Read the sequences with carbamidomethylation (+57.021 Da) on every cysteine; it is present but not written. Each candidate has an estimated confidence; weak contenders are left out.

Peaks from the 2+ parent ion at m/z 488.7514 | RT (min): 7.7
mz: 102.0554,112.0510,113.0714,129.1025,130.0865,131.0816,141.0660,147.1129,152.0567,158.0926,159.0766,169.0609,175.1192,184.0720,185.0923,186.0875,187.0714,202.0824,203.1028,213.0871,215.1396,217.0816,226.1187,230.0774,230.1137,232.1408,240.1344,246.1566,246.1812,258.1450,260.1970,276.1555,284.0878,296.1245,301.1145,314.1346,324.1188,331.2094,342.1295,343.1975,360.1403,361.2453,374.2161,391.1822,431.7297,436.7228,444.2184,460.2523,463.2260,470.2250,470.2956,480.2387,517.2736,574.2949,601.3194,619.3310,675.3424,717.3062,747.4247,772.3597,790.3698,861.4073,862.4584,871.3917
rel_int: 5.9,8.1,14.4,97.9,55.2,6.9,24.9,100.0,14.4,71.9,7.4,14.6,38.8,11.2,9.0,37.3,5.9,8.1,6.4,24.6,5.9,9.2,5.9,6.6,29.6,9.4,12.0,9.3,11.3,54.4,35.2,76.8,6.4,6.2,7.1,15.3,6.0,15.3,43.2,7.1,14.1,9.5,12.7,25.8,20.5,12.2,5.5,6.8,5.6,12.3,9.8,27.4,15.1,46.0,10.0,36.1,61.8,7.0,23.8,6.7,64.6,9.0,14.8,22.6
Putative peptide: NDKEETLK
Confidence: confident, 99%
Calculated mass: 975.4873 Da
Precursor mass error: +1.0 ppm
Intensity explained: 37%
Backbone bonds with an ion: 6 of 7
Measured neutral mass: 975.488 Da
Order not shown by the fragments: none
Assignments: imm(E) = 102.0554, y1-H2O = 129.1025, y1-NH3 = 130.0865, y1 = 147.1129, a2 = 202.0824, b2 = 230.0774, y2 = 260.1970, internal EET-H2O = 342.1295, internal EET = 360.1403, y3 = 361.2453, y6^2 = 374.2161, y7^2 = 431.7297, p-NH3^2 = 480.2387, y5-H2O = 601.3194, y5 = 619.3310, b6 = 717.3062, y6 = 747.4247, y7 = 862.4584

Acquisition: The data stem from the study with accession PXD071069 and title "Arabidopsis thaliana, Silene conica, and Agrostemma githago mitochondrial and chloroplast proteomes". Sample details: organism: Arabidopsis thaliana; strain: Col-0; material: purified chloroplasts from rosette leaves; time: about 9 weeks after sowing; medium: potting mix, short day (10 h light); extract: PreOmics iST lysis, S-trap tryptic digest. Cleavage enzyme: trypsin. Fragmentation by HCD; spectra measured on Q Exactive HF.